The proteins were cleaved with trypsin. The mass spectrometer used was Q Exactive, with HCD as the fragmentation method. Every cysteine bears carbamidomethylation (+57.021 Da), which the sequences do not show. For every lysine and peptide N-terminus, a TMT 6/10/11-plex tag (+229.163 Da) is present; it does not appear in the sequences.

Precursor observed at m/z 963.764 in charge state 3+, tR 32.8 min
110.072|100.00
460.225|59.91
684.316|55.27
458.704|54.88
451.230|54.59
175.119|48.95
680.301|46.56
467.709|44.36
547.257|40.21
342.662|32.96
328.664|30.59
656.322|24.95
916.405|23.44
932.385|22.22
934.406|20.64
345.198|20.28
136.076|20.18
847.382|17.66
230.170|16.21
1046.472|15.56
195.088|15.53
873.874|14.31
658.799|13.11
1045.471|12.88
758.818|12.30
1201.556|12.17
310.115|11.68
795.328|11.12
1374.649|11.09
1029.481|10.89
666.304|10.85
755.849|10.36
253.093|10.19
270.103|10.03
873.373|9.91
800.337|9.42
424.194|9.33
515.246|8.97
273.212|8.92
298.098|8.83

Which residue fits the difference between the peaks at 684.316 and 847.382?
The two peaks differ by 163.066; this matches tyrosine (Y), residue mass 163.063.

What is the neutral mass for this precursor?
2888.270 Da; that is (m/z − 1.00728) times 3.

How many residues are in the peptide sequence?
23 residues.

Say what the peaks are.
175.119: y1 +R; 451.230: y3 +FE; 680.301: y5 +ND; 795.328: y6 +D; 932.385: y7 +H; 1045.471: y8 +I; 1201.556: y10 +GV; 345.198: b1 +D; 460.225: b2 +D; 547.257: b3 +S; 684.316: b4 +H; 342.662: b4 2+; 847.382: b5 +Y; 424.194: b5 2+; 934.406: b6 +S; 467.709: b6 2+; 758.818: b11 2+; 873.373: b14 2+ +TAG; 666.304: b4-H2O; 916.405: b6-H2O; 458.704: b6-H2O 2+; 1029.481: b7-H2O; 515.246: b7-H2O 2+; 800.337: b12-H2O 2+; 656.322: a4; 195.088: internal-HG; 253.093: internal-HD; 270.103: internal-CH-CO; 298.098: internal-CH; 310.115: internal-HGD; 110.072: imm H; 136.076: imm Y; 230.170: intact tag; 873.874: b14 2+ 13C; 1046.472: y8 13C

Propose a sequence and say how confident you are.
1. DDSHYSLCHGDTAGVIHDNDFER - 99%

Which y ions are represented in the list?
y1, y3, y5, y6, y7, y8 and y10.

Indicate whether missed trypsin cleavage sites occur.
Missed sites: 0.

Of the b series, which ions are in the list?
b1, b2, b3, b4, b5, b6, b11 and b14.